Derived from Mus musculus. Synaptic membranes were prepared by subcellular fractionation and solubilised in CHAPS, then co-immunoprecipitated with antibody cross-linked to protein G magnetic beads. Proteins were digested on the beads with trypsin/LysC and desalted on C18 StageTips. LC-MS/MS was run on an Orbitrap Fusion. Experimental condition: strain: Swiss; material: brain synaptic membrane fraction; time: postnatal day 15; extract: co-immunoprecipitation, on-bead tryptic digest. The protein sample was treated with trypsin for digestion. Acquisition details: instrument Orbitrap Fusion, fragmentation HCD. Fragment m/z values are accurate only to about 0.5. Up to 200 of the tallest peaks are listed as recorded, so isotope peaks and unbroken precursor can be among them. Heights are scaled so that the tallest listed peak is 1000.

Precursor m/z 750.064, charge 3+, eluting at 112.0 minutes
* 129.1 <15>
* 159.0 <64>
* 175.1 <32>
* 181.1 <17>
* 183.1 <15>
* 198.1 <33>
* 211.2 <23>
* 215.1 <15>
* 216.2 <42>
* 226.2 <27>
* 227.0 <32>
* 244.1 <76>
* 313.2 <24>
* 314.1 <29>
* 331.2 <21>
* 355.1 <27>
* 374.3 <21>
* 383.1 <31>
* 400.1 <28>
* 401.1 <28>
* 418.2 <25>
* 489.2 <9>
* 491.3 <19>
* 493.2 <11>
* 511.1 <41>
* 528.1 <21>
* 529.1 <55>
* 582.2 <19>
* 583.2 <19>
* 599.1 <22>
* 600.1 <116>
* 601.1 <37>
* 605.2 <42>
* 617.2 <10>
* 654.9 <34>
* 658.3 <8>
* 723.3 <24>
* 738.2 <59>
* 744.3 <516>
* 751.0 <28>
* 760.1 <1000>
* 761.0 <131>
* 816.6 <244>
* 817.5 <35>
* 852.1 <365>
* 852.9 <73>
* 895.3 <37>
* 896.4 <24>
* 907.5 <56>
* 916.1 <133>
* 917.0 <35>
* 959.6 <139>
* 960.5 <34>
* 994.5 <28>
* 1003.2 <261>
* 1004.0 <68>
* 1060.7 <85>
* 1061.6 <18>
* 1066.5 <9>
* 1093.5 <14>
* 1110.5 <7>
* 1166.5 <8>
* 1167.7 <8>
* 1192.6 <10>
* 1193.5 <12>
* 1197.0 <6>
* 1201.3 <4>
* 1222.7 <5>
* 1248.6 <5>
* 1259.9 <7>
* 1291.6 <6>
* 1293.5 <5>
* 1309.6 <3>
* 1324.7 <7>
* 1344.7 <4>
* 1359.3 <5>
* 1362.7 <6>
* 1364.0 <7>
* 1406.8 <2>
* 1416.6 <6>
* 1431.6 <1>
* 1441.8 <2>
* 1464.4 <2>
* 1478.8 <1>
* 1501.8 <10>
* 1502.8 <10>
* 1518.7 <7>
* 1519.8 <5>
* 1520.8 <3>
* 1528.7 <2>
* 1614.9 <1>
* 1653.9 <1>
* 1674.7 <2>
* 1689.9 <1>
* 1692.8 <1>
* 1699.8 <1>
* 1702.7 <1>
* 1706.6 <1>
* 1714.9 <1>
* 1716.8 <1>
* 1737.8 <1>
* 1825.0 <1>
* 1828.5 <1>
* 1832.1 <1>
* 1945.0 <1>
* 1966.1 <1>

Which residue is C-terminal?
R, arginine.

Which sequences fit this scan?
  QDSSQAIPLVVESCIRFISR (firm, 99%)

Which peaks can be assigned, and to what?
y1 175.1
y11(2+) 654.9
y13(2+) 760.1
y14(2+) 816.6
y15(2+) 852.1
y16(2+) 916.1
y17(2+) 959.6
y18(2+) 1003.2
y19(2+) 1060.7
b2 244.1
b3 331.2
b4 418.2
b2-H2O 226.2
b2-NH3 227.0
b3-H2O 313.2
b3-NH3 314.1
b4-H2O 400.1
b4-NH3 401.1
b5-H2O 528.1
b5-NH3 529.1
b6-H2O 599.1
b6-NH3 600.1
a2 216.2
precursor-H2O(3+) 744.3
b6-NH3+i 601.1

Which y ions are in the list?
y1, y11, y13, y14, y15, y16, y17, y18 and y19.

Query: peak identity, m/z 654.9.
Peak at m/z 654.9, assigned y11(2+): the last 11 residues (VVESCIRFISR), charge 2+.

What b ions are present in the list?
b2, b3 and b4.